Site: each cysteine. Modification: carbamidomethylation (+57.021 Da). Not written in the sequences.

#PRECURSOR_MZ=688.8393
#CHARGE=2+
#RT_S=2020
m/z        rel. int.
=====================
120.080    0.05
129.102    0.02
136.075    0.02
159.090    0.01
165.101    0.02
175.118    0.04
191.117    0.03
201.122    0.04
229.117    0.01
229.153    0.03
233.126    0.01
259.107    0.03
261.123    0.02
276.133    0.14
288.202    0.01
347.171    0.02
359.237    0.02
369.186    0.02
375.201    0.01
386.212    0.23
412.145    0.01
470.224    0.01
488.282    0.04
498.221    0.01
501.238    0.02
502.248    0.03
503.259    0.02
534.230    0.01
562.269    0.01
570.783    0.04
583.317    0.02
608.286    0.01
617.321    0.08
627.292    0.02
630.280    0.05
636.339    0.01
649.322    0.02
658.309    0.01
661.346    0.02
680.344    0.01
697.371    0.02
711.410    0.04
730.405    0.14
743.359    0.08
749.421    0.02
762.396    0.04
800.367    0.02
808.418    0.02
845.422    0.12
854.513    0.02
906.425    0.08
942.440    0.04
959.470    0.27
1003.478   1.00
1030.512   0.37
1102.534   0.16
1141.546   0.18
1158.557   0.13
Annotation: 120.080 F immonium, 175.118 y1, 191.117 a2, 288.202 y2, 347.171 b3, 359.237 y3, 488.282 y4, 570.783 y10-H2O(2+), 617.321 y5, 730.405 y6, 845.422 y7, 942.440 y8-NH3, 959.470 y8, 1030.512 y9, 1141.546 y10-NH3, 1158.557 y10
Possible peptides:
1) AFQANDLEEALR [almost certain]
Modified residues: none
Molecular formula: C59H93N17O21
Theoretical neutral mass: 1375.6732 Da
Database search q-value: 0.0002
Source protein: J domain-containing protein (PPAR00522_LOCUS4616, A0A7S0YC69)
Residues: 298-309

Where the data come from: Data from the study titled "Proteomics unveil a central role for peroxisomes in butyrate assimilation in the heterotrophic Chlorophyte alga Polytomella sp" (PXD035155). This sample is of Polytomella sp. SAG 198.80 origin. Experimental condition: strain: SAG 198.80; material: cells; medium: HAP medium with acetate (1 gC/L); time: exponential growth phase. Peptides were generated by digestion with trypsin. Spectra were acquired on Q Exactive HF.